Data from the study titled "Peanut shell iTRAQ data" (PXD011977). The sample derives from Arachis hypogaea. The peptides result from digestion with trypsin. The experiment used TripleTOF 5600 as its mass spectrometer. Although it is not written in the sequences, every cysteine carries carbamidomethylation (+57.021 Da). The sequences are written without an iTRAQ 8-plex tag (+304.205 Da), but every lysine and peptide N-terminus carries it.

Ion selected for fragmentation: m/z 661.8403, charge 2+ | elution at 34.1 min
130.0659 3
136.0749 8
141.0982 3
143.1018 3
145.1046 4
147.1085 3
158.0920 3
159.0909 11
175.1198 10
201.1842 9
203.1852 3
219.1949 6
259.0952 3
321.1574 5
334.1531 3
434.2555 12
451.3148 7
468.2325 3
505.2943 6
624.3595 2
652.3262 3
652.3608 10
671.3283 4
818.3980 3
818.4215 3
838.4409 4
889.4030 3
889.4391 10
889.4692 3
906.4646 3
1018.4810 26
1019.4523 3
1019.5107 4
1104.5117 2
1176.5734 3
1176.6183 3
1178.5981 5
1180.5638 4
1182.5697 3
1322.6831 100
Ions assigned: 136.0749 = immonium Y; 158.0920 = y1-NH3; 159.0909 = immonium W; 175.1198 = y1; 321.1574 = y2-NH3; 434.2555 = b1; 505.2943 = b2; 624.3595 = a3; 652.3608 = b3; 671.3283 = y4; 818.3980 = y5; 838.4409 = b4; 889.4391 = y6; 1322.6831 = prec
Candidate sequences:
1. EAFWFYR (prob. 90%)
Modifications: only the fixed ones; Calculated mass: 1321.6762 Da; Precursor error: -7.7 ppm; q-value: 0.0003